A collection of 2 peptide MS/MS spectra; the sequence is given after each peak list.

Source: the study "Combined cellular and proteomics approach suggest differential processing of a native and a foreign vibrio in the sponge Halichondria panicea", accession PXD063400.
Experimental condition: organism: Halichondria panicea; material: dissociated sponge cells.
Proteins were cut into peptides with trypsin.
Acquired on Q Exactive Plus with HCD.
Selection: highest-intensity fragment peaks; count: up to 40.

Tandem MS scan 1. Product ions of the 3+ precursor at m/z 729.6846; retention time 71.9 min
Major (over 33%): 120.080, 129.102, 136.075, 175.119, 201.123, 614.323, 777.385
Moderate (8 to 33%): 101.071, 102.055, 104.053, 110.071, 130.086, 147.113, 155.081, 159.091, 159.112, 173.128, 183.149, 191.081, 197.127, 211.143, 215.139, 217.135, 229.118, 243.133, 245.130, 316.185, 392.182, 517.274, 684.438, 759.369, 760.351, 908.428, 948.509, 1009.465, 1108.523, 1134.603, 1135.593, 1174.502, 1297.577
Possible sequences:
  DLYANTVLSGGSTM(ox)FPGVADR, 90%
Elemental formula: C94H147N25O33S; Explained intensity: 61%
Annotated peaks: y1+ = 175.119, y5+ = 517.274, y6+ = 614.323, y8+ = 908.428, y9+ = 1009.465, y13+ = 1297.577, b2+ = 229.118, b3+ = 392.182, b7+ = 777.385, b7-H2O+ = 759.369, b7-NH3+ = 760.351, a2+ = 201.123, internal PG = 155.081, internal FP-CO = 217.135, internal FP = 245.130, immonium M = 104.053, immonium F = 120.080, immonium Y = 136.075

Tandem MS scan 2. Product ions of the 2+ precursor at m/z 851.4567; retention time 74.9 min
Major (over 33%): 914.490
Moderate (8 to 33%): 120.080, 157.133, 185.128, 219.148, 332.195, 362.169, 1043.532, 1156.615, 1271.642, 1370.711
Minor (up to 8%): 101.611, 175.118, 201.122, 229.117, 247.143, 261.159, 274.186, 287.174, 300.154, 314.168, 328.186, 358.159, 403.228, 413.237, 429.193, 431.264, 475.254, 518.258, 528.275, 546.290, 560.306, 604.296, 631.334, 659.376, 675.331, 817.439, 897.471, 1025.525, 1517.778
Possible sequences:
  AVFIDLEPTVVDEVR, 99%
Elemental formula: C77H124N18O25; Explained intensity: 69%
Annotated peaks: y1+ = 175.118, y2+ = 274.186, y3+ = 403.228, y4+ = 518.258, y7+ = 817.439, y8+ = 914.490, y9+ = 1043.532, y10+ = 1156.615, y11+ = 1271.642, b4+ = 431.264, b5+ = 546.290, b6+ = 659.376, y8-NH3+ = 897.471, y9-H2O+ = 1025.525, b5-H2O+ = 528.275, internal TV = 201.122, internal VF-CO = 219.148, internal ID = 229.117, internal VF = 247.143, internal FI = 261.159, internal VVD = 314.168, internal DLE = 358.159, internal VFID = 475.254, immonium F = 120.080